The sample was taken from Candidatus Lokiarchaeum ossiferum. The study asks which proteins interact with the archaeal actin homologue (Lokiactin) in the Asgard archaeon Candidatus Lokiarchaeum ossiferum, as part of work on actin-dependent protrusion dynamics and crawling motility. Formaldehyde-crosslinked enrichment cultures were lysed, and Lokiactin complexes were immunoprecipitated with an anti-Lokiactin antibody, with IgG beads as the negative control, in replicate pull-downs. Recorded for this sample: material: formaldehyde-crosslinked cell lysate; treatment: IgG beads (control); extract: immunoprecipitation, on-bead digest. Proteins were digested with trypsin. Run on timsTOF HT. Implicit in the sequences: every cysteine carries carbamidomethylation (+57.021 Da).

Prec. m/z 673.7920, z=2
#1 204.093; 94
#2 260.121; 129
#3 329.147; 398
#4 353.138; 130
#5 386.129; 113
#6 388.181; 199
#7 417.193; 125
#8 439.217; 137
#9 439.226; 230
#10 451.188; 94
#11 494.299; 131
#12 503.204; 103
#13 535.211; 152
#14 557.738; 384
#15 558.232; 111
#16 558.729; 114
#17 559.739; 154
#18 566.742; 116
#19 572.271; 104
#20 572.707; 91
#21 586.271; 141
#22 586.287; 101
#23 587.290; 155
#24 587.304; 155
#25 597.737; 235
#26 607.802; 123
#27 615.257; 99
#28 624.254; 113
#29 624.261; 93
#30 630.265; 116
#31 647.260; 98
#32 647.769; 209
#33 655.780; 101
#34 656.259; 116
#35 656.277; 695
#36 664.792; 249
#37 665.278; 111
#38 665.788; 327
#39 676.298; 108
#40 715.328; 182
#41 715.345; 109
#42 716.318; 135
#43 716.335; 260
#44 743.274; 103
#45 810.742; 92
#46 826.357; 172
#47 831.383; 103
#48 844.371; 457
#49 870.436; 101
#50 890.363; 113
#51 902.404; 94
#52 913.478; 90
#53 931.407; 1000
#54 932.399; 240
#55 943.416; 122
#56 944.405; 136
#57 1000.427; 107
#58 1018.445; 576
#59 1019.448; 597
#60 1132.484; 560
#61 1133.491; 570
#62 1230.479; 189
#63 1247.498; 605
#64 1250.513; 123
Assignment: VDNSSEEFYEK (confident, 99%)
Molecular formula: C58H83N13O24 | Theoretical neutral mass: 1345.5674 Da | Intensity explained: 55% | Species: Candidatus Lokiarchaeum | Stretches of unproven order: Y9-K11
Annotation: 439.217 [y3], 586.287 [y4], 715.328 [y5], 844.371 [y6], 931.407 [y7], 1018.445 [y8], 1132.484 [y9], 566.742 [y9^2], 1247.498 [y10], 624.254 [y10^2], 329.147 [b3], 503.204 [b5], 826.357 [y6-H2O], 1000.427 [y8-H2O], 557.738 [y9-H2O^2], 558.232 [y9-NH3^2], 1230.479 [y10-NH3], 615.257 [y10-H2O^2], 743.274 [b7-H2O], 890.363 [b8-H2O], 664.792 [precursor-H2O^2], 665.278 [precursor-NH3^2], 558.729 [y9-NH3^2 iso1], 1019.448 [y8 iso1], 1133.491 [y9 iso1]